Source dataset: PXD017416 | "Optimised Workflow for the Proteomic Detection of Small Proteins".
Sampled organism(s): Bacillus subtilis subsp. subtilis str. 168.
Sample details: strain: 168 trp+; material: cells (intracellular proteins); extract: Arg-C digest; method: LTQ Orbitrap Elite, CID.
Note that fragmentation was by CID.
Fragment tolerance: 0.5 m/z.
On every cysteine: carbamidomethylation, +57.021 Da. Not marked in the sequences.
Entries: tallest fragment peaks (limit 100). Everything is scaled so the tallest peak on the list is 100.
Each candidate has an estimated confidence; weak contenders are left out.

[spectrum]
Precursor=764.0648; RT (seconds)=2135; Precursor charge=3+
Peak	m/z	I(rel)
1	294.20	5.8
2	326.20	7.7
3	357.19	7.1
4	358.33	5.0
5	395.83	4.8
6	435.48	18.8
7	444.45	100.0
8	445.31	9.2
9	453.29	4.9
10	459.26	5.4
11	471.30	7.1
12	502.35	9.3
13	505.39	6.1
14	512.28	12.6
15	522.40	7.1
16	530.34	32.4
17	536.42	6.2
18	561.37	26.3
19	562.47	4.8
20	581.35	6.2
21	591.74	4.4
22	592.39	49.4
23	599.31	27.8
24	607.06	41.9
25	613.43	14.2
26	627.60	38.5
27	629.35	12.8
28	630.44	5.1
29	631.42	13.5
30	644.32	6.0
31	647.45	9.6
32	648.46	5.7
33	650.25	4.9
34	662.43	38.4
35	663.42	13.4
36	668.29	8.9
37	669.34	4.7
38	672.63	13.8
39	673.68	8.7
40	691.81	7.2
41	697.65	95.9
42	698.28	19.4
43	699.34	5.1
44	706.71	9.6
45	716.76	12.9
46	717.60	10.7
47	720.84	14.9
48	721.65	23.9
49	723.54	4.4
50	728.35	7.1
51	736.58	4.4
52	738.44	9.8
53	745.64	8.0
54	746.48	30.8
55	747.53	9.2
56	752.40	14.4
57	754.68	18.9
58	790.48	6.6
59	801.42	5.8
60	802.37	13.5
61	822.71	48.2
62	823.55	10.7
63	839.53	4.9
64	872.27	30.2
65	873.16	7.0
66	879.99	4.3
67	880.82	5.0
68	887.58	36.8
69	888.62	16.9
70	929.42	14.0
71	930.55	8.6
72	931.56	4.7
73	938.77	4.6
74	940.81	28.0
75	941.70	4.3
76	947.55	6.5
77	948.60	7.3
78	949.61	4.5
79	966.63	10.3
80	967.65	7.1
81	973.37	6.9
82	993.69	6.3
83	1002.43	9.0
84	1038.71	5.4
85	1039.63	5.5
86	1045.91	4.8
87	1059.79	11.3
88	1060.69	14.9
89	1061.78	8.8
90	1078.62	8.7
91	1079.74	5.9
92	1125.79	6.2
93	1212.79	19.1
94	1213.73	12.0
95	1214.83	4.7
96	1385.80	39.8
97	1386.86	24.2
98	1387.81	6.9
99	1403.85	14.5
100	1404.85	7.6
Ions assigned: 395.83 y7++, 444.45 y8++, 530.34 b5-H2O+, 561.37 y5+, 562.47 y5+ isotope, 607.06 y11++, 627.60 y17+++, 629.35 b6-H2O+, 630.44 b6-H2O+ isotope, 647.45 b6+, 662.43 y6+, 663.42 y6+ isotope, 672.63 y12++ or b19+++, 697.65 y19+++, 790.48 y7+, 822.71 y15++, 872.27 y16++, 887.58 y8+, 888.62 y8+ isotope, 940.81 y17++, 947.55 b9+, 1078.62 b10+, 1079.74 b10+ isotope, 1212.79 y11+, 1213.73 y11+ isotope, 1385.80 b13-H2O+, 1386.86 b13-H2O+ isotope, 1403.85 b13+, 1404.85 b13+ isotope
Ranking:
1. EAPIHVSNVMPLDPKTGEVTR (prob. 0.99)
Elemental formula: C99H164N28O32S
Calculated monoisotopic mass: 2289.1787 Da
Explained intensity: 52%
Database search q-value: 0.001
Species: Bacillus subtilis
Termini: one end was not made by the enzyme